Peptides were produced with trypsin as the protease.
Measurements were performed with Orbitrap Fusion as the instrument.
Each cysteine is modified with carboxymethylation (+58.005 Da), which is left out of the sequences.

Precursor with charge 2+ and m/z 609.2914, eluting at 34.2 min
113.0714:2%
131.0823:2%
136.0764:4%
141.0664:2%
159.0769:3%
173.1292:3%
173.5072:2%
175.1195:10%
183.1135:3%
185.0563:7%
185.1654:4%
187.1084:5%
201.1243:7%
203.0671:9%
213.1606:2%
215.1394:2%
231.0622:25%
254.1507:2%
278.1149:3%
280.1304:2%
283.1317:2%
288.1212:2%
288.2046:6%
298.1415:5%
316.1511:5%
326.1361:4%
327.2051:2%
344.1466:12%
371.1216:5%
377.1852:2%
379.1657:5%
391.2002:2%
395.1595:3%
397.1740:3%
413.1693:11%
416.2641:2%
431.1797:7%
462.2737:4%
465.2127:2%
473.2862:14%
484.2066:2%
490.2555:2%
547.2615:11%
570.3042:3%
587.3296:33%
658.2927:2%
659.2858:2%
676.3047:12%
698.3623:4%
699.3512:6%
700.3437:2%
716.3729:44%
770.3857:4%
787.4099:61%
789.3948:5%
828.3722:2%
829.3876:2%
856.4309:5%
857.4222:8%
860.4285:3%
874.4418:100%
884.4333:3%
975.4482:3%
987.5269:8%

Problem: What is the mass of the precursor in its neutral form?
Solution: 1216.568 Da, obtained as 2 × (m/z − 1.00728).

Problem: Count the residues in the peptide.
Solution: 11 residues in total.

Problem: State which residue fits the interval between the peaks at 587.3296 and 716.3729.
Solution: A gap of 129.0433 fits glutamate (E), residue mass 129.0426.

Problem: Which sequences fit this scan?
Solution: DDLSAENGQLR
Confidence: 0.99
Next best: none close

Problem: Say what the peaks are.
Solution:
- 131.08: int SA-CO
- 141.07: int SA-H2O
- 159.08: int SA
- 173.13: int LS-CO
- 175.12: y1
- 183.11: int LS-H2O
- 201.12: int LS
- 203.07: a2
- 231.06: b2
- 288.12: int SAE
- 288.20: y2
- 316.15: a3
- 326.14: b3-H2O
- 344.15: b3
- 413.17: b4-H2O
- 416.26: y3
- 431.18: b4
- 473.29: y4
- 484.21: b5-H2O
- 570.30: y5-NH3
- 587.33: y5
- 698.36: y6-H2O
- 699.35: y6-NH3
- 716.37: y6
- 770.39: y7-NH3
- 787.41: y7
- 856.43: y8-H2O
- 857.42: y8-NH3
- 874.44: y8
- 987.53: y9

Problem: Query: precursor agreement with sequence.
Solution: Referenced to the computed m/z of 609.2915, the error is -0.1 ppm.

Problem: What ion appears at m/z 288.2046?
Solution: The peak at m/z 288.2046 comes from y2, that is, the last 2 residues (LR), charge 1+.